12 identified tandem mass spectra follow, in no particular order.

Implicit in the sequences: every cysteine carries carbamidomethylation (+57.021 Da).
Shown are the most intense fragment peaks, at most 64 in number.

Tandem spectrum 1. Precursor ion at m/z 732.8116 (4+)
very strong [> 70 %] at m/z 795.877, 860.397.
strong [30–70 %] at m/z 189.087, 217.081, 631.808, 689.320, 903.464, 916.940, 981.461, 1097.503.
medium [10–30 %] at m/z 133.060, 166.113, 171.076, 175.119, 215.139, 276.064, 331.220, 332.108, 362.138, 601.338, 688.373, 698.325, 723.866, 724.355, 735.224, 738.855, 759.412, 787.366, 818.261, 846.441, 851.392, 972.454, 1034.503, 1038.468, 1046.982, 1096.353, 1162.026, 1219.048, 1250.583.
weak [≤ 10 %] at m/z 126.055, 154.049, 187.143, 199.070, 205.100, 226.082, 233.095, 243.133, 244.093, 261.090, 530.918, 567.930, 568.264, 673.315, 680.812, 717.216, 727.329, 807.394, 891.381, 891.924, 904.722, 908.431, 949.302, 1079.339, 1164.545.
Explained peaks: 175.119: y(1)+ +R, 331.220: y(2)+ +R, 166.113: y(2)++, 631.808: y(10)++, 689.320: y(11)++ +D, 738.855: y(12)++ +V, 795.877: y(13)++ +N, 530.918: y(13)+++, 860.397: y(14)++ +E, 916.940: y(15)++ +I, 981.461: y(16)++ +E, 1046.982: y(17)++ +M, 698.325: y(17)+++, 1097.503: y(18)++ +T, 1162.026: y(19)++ +E, 1219.048: y(20)++ +N, 904.722: y(22)+++ +DC, 217.081: b(2)+ +SE, 332.108: b(3)+ +D, 735.224: b(6)+ +CNE, 1096.353: b(9)+ +TME, 787.366: y(6)-H2O+, 680.812: y(11)-NH3++, 851.392: y(14)-H2O++, 908.431: y(15)-NH3++, 972.454: y(16)-H2O++, 1038.468: y(17)-NH3++, 199.070: b(2)-H2O+, 717.216: b(6)-H2O+, 818.261: b(7)-H2O+, 949.302: b(8)-H2O+, 189.087: a(2)+, 205.100: int(TM-CO), 215.139: int(EI-CO), 226.082: int(NE-H2O), 233.095: int(TM), 243.133: int(EI), 244.093: int(NE), 261.090: int(ME), 276.064: int(DC), 362.138: int(ETM)
Suggested sequence: SEDCNETMEIENVDNNKTETEDRR (prob. 0.99)
Modified residues: only the fixed ones
Organism: Homo sapiens
Neutral mass: 2927.217 Da
Order not fixed by the main ion series: S1-E2, N15-D22

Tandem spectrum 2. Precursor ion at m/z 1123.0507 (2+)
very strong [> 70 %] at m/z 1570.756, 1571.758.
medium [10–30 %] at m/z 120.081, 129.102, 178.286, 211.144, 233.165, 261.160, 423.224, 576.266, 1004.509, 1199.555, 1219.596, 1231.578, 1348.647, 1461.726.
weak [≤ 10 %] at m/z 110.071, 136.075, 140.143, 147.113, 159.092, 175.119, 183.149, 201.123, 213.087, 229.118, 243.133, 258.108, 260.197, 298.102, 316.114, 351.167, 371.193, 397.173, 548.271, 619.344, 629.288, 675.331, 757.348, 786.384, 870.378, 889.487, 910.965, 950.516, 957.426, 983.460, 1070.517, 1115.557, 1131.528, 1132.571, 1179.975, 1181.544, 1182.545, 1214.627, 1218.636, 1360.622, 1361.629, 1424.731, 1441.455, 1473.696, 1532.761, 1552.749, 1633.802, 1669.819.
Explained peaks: 175.119: y(1)+ +R, 870.378: y(7)+, 983.460: y(8)+ +L, 1231.578: y(10)+ +TF, 1360.622: y(11)+ +E, 1473.696: y(12)+ +L, 1570.756: y(13)+ +P, 1669.819: y(14)+ +V, 261.160: b(2)+ +FL, 576.266: b(5)+ +EGE, 675.331: b(6)+ +V, 1115.557: b(10)+, 1552.749: y(13)-H2O+, 233.165: a(2)+, 548.271: a(5)+, 298.102: int(EGE-H2O), 316.114: int(EGE), 120.081: immonium F, 1361.629: y(11)+ iso1, 1571.758: y(13)+ iso1
Suggested sequence: FLEGEVPLETFLENFSSMR (prob. 0.99)
Modified residues: none
Organism: Homo sapiens
Neutral mass: 2244.087 Da
Order not fixed by the main ion series: F1-L2, E3-E5, E13-M18

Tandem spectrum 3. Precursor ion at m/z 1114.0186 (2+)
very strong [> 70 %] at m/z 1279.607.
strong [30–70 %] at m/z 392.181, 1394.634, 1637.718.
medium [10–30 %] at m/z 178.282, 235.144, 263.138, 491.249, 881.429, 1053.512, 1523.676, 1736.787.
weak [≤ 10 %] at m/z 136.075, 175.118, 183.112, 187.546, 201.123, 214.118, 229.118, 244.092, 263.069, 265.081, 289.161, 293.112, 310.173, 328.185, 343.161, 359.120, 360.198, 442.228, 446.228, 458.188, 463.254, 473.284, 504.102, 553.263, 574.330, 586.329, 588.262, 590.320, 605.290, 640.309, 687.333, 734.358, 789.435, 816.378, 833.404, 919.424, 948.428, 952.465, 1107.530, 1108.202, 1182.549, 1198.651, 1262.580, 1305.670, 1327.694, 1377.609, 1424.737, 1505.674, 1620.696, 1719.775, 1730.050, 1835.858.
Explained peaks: 175.118: y(1)+ +R, 289.161: y(2)+ +N, 360.198: y(3)+ +A, 473.284: y(4)+ +L, 574.330: y(5)+ +T, 734.358: y(6)+ +C, 881.429: y(7)+ +F, 952.465: y(8)+ +A, 1053.512: y(9)+ +T, 1182.549: y(10)+ +E, 1279.607: y(11)+ +P, 640.309: y(11)++, 1394.634: y(12)+ +D, 1523.676: y(13)+ +E, 1637.718: y(14)+ +N, 1736.787: y(15)+ +V, 1835.858: y(16)+ +V, 263.138: b(2)+ +VY, 392.181: b(3)+ +E, 491.249: b(4)+ +V, 590.320: b(5)+ +V, 833.404: b(7)+ +NE, 948.428: b(8)+ +D, 1262.580: y(11)-NH3+, 1377.609: y(12)-NH3+, 1505.674: y(13)-H2O+, 1620.696: y(14)-NH3+, 1719.775: y(15)-NH3+, 687.333: b(6)-NH3+, 816.378: b(7)-NH3+, 235.144: a(2)+, 463.254: a(4)+, 201.123: int(EV-CO), 214.118: int(VN), 229.118: int(EV), 244.092: int(NE), 293.112: int(YE), 310.173: int(EVV-H2O), 328.185: int(EVV), 343.161: int(VNE), 359.120: int(NED), 442.228: int(EVVN), 458.188: int(VNED), 136.075: immonium Y
Suggested sequence: VYEVVNEDPETAFCTLANR (prob. 0.99)
Modified residues: only the fixed ones
Organism: Homo sapiens
Neutral mass: 2226.023 Da
Order not fixed by the main ion series: V1-Y2

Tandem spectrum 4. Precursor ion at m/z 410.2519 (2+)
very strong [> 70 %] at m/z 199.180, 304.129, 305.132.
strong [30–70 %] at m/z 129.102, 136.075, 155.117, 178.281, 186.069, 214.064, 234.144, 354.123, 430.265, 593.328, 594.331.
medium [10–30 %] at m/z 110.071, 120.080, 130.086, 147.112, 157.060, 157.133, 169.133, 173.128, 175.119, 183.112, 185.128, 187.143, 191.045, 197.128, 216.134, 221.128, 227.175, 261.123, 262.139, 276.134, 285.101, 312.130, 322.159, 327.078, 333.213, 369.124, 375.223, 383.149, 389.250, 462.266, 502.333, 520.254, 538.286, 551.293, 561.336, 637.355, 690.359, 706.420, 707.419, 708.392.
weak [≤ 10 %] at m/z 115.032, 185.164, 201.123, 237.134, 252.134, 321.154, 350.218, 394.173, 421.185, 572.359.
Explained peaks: 147.112: y(1)+ +K, 234.144: y(2)+ +S, 333.213: y(3)+ +V, 430.265: y(4)+ +P, 593.328: y(5)+ +Y, 227.175: b(2)+ +LL, 129.102: y(1)-H2O+, 130.086: y(1)-NH3+, 216.134: y(2)-H2O+, 199.180: a(2)+, 136.075: immonium Y
Suggested sequence: LLYPVSK (prob. 0.99)
Modified residues: none
Neutral mass: 818.489 Da
Order not fixed by the main ion series: none

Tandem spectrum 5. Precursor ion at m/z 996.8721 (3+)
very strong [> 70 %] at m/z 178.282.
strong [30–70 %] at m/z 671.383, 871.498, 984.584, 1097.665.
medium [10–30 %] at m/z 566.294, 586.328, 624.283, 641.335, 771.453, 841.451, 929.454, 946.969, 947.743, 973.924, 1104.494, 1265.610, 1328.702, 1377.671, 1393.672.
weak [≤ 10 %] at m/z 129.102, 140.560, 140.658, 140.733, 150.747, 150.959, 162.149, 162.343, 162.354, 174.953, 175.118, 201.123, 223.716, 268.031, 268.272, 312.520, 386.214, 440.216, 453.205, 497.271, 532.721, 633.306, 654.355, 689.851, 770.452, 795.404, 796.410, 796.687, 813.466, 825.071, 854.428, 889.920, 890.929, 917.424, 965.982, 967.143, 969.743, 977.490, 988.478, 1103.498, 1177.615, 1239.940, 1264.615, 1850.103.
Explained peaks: 175.118: y(1)+ +R, 671.383: y(6)+, 770.452: y(7)+ +V, 871.498: y(8)+ +T, 984.584: y(9)+ +L, 1097.665: y(10)+ +I, 641.335: b(5)+, 795.404: b(7)+ +PG, 1264.615: b(11)+, 889.920: b(16)++, 654.355: y(6)-NH3+, 497.271: int(PTANL), 1265.610: b(11)+ iso1
Suggested sequence: RIQENPGPWGELATDNIILTVPTANLR (prob. 0.90)
Modified residues: none
Organism: Homo sapiens
Neutral mass: 2987.594 Da
Order not fixed by the main ion series: R1-N5, P6-G7, P8-E11, L12-N16, P22-L26

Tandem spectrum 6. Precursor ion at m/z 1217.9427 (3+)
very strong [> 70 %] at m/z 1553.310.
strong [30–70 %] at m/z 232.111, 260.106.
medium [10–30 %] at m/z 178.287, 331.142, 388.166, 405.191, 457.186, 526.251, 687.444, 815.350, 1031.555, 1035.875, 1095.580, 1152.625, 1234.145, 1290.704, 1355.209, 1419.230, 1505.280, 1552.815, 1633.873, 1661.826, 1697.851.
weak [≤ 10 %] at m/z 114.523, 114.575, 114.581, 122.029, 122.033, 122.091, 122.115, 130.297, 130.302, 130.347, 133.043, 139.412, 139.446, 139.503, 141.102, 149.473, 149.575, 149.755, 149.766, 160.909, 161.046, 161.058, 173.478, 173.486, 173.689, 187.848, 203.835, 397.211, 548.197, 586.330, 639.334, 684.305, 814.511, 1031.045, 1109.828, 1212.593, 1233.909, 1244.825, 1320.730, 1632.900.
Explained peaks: 687.444: y(6)+, 1632.900: y(14)+, 1031.045: y(18)++, 1095.580: y(19)++ +E, 1419.230: y(24)++, 1552.815: y(27)++ +PGL, 260.106: b(2)+ +CV, 331.142: b(3)+ +A, 388.166: b(4)+ +G, 548.197: b(5)+ +C, 815.350: b(8)+ +PGL, 133.043: a(1)+, 232.111: a(2)+, 397.211: int(PGLE), 526.251: int(PGLEE), 639.334: int(PGLEEL), 1031.555: y(18)++ iso1
Suggested sequence: CVAGCPGLEELYLESNNIFISERPTDVLQTVK (prob. 0.90)
Modified residues: only the fixed ones
Organism: Homo sapiens
Neutral mass: 3650.806 Da
Order not fixed by the main ion series: C1-V2, P6-L8, E9-L13, S15-I18, F19-D26, V27-K32

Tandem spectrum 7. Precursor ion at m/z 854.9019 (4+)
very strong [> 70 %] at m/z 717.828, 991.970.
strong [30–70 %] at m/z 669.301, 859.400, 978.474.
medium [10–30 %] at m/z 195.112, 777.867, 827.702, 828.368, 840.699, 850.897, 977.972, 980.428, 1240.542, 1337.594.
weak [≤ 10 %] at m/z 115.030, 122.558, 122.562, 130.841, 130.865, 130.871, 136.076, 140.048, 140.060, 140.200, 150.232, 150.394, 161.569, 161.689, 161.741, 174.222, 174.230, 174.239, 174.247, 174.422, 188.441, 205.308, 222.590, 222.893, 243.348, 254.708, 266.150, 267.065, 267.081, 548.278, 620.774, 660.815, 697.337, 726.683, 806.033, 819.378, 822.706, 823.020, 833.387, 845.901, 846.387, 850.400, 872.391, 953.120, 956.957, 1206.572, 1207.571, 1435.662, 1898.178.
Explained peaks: 548.278: y(5)+, 980.428: y(9)+, 1240.542: y(11)+ +PY, 620.774: y(11)++, 1337.594: y(12)+ +P, 669.301: y(12)++, 717.828: y(13)++ +P, 850.400: y(16)++ +PPA, 660.815: b(10)++, 777.867: b(12)++ +AY, 859.400: b(13)++ +Y, 991.970: b(16)++ +PPA, 195.112: int(PP), 266.150: int(PPA), 136.076: immonium Y
Suggested sequence: RRPHKEEEEEAYYPPAPPPYSETDSQASR (prob. 0.90)
Modified residues: none
Organism: Homo sapiens
Neutral mass: 3415.578 Da
Order not fixed by the main ion series: R1-E10, A11-Y12, P14-A16, P19-Y20, S21-D24, S25-R29

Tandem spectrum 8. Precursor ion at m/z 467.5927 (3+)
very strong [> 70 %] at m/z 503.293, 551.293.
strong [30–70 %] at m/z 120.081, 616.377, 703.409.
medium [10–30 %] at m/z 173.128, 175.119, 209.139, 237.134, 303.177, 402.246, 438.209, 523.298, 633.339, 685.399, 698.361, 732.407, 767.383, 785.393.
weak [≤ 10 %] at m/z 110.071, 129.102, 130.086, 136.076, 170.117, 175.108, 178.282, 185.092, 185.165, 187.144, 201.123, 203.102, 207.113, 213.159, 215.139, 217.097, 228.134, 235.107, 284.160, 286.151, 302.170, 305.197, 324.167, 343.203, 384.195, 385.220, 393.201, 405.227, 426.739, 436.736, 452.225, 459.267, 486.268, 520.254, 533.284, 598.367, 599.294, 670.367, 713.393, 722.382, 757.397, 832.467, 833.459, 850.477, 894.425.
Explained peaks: 175.119: y(1)+ +R, 303.177: y(2)+ +Q, 402.246: y(3)+ +V, 503.293: y(4)+ +T, 616.377: y(5)+ +L, 703.409: y(6)+ +S, 850.477: y(7)+ +F, 237.134: b(2)+ +HV, 324.167: b(3)+ +S, 438.209: b(5)+ +GG, 551.293: b(6)+ +L, 698.361: b(7)+ +F, 785.393: b(8)+ +S, 393.201: b(8)++, 286.151: y(2)-NH3+, 385.220: y(3)-NH3+, 486.268: y(4)-NH3+, 598.367: y(5)-H2O+, 685.399: y(6)-H2O+, 343.203: y(6)-H2O++, 832.467: y(7)-H2O+, 833.459: y(7)-NH3+, 533.284: b(6)-H2O+, 767.383: b(8)-H2O+, 384.195: b(8)-H2O++, 209.139: a(2)+, 523.298: a(6)+, 670.367: a(7)+, 757.397: a(8)+, 173.128: int(SL-CO), 187.144: int(LT-CO), 201.123: int(SL), 207.113: int(FS-CO), 215.139: int(LT), 217.097: int(FS-H2O), 228.134: int(VQ), 235.107: int(FS), 284.160: int(SLT-H2O), 302.170: int(SLT), 110.071: immonium H, 120.081: immonium F
Suggested sequence: HVSGGLFSLTVQR (prob. 0.99)
Modified residues: none
Organism: Homo sapiens
Neutral mass: 1399.756 Da
Order not fixed by the main ion series: H1-V2

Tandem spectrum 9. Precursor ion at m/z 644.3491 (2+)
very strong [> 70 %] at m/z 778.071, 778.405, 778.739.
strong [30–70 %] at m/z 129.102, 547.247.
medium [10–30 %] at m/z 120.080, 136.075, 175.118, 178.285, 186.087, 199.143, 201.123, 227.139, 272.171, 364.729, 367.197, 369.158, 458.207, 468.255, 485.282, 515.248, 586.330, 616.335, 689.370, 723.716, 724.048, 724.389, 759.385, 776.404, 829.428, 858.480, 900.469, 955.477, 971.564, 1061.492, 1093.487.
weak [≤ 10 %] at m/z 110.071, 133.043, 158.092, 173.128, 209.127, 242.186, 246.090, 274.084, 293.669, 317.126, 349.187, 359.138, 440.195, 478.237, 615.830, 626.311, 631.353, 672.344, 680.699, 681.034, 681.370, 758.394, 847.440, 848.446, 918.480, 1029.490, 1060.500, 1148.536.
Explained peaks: 175.118: y(1)+ +R, 631.353: y(5)+, 858.480: y(7)+ +NI, 971.564: y(8)+ +L, 186.087: b(2)+ +NA, 317.126: b(3)+ +M, 758.394: b(7)+, 158.092: a(2)+
Suggested sequence: NAMLNITLNQR (prob. 0.85)
Modified residues: none
Organism: Homo sapiens
Neutral mass: 1286.684 Da
Order not fixed by the main ion series: N1-A2, N5-I6, L8-Q10

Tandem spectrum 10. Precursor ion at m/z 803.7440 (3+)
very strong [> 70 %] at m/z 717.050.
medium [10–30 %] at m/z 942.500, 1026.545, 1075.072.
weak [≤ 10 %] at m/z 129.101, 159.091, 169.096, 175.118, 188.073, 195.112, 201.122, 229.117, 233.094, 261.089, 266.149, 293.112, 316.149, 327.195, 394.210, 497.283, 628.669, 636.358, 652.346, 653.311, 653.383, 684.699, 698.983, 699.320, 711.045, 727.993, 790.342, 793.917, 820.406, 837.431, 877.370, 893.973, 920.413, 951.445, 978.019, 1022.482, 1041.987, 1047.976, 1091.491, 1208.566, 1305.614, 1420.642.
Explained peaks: 175.118: y(1)+ +R, 653.383: y(6)+, 327.195: y(6)++, 793.917: y(16)++, 837.431: y(17)++ +S, 893.973: y(18)++ +L, 942.500: y(19)++ +P, 978.019: y(20)++ +A, 1026.545: y(21)++ +P, 684.699: y(21)+++, 1075.072: y(22)++ +P, 717.050: y(22)+++, 261.089: b(2)+ +ME, 636.358: y(6)-NH3+, 233.094: a(2)+, 266.149: int(PPA)
Suggested sequence: MEPPAPLSTSSTSQASALPPAGRR (prob. 0.90)
Modified residues: none
Organism: Homo sapiens
Neutral mass: 2408.210 Da
Order not fixed by the main ion series: M1-E2, T9-L18, P19-R23

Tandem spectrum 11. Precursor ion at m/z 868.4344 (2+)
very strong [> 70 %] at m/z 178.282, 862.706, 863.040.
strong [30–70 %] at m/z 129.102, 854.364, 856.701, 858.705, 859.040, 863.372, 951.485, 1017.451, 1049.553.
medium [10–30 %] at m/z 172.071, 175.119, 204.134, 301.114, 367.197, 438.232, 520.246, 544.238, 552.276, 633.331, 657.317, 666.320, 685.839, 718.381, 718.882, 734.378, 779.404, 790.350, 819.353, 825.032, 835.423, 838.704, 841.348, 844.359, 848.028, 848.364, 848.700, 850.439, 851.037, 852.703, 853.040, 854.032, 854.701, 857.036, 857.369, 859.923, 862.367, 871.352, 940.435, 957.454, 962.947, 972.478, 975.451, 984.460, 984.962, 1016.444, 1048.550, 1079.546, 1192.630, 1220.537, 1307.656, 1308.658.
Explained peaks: 204.134: y(2)+ +GK, 367.197: y(3)+ +Y, 438.232: y(4)+ +A, 552.276: y(5)+ +N, 666.320: y(6)+ +N, 779.404: y(7)+ +L, 850.439: y(8)+ +A, 951.485: y(9)+ +T, 1079.546: y(10)+ +Q, 1192.630: y(11)+ +I, 1307.656: y(12)+ +D, 718.381: y(13)++ +K, 172.071: b(2)+ +NG, 301.114: b(3)+ +E, 544.238: b(5)+ +KD, 657.317: b(6)+ +I, 957.454: b(9)+ +QTA, 129.102: y(1)-H2O+, 940.435: b(9)-NH3+, 859.923: p-NH3++, 718.882: y(13)++ iso1, 1308.658: y(12)+ iso1
Suggested sequence: NGEKDIQTALNNAYGK (prob. 0.99)
Modified residues: none
Neutral mass: 1734.854 Da
Order not fixed by the main ion series: N1-G2, G15-K16

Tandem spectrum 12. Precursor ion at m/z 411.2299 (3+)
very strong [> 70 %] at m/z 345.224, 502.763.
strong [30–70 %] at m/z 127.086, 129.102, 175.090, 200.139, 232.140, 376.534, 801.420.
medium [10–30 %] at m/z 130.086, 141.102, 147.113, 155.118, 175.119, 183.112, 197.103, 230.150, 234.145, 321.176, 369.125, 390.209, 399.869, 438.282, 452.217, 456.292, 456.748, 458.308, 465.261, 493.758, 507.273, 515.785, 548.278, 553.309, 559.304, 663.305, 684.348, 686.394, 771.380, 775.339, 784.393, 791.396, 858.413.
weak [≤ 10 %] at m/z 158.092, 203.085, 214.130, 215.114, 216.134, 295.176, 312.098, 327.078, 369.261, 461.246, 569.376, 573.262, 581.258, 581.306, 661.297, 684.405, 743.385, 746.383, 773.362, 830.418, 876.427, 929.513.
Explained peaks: 175.119: y(1)+ +R, 390.209: y(3)+ +NT, 461.246: y(4)+ +A, 548.278: y(5)+ +S, 663.305: y(6)+ +D, 369.261: b(3)+ +RIV, 456.292: b(4)+ +S, 569.376: b(5)+ +L, 684.405: b(6)+ +D, 158.092: y(1)-NH3+, 127.086: b(2)-NH3++, 438.282: b(4)-H2O+
Suggested sequence: RIVSLDSANTR (prob. 0.90)
Modified residues: none
Organism: Homo sapiens
Neutral mass: 1230.668 Da
Order not fixed by the main ion series: R1-V3, N9-T10

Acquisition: Taxon: Homo sapiens. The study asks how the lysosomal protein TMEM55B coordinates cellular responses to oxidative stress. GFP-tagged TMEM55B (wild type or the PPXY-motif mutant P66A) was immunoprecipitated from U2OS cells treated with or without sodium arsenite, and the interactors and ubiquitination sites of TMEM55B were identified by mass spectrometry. The sample: strain: U2OS; material: cells; genotype: overexpression of TMEM55B-GFP; extract: GFP immunoprecipitation, gel bands. Protease: trypsin. Acquisition details: instrument Orbitrap Fusion Lumos, fragmentation HCD.